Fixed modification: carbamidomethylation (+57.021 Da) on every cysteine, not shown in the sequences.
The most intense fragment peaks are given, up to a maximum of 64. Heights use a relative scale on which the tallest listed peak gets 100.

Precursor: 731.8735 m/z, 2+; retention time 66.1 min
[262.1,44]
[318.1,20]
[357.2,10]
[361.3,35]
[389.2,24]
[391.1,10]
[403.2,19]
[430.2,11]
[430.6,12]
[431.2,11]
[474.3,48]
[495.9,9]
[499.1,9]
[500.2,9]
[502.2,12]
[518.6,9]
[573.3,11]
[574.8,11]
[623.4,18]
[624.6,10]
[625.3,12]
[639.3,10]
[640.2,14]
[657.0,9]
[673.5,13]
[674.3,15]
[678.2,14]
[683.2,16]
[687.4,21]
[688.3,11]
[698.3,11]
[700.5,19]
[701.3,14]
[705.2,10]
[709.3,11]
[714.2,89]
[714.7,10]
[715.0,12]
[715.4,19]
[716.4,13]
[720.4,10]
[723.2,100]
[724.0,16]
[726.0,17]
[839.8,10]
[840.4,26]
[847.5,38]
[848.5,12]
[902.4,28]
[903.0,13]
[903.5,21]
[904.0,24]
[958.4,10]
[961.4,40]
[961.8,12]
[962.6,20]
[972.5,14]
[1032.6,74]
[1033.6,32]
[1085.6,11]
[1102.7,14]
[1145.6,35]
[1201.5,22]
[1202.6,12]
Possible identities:
1. GPYIANCNVIVSR (0.99)
Modifications: only the fixed ones | Molecular formula: C63H103N19O19S | Theoretical neutral mass: 1461.7398 Da | Explained intensity: 47% | Cleavages seen: 8 of 12 | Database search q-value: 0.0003 | Species: Prymnesium parvum | Neutral mass: 1461.732 Da | Order not fixed by the main ion series: G1-Y3, N8-V9, S12-R13
Fragment matches:
262.1	y2
318.1	b3
361.3	y3
403.2	a4
474.3	y4
502.2	b5
573.3	y5 or y10^2
687.4	y6
688.3	y6 isotope
723.2	prec-H2O^2
847.5	y7
848.5	y7 isotope
961.4	y8
972.5	b9-NH3
1032.6	y9
1033.6	y9 isotope
1085.6	b10-NH3
1145.6	y10
1201.5	b11
1202.6	b11 isotope

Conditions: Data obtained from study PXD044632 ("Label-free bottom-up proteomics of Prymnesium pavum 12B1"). This one is from Prymnesium parvum. The sample: strain: 12B1; material: lyophilized cell pellet; extract: tryptic peptides (urea/SDS lysate). The proteins were cleaved with trypsin. Precursors were fragmented using CID; instrument: Orbitrap Fusion. Fragments were measured at unit resolution, so match them within 0.5 m/z.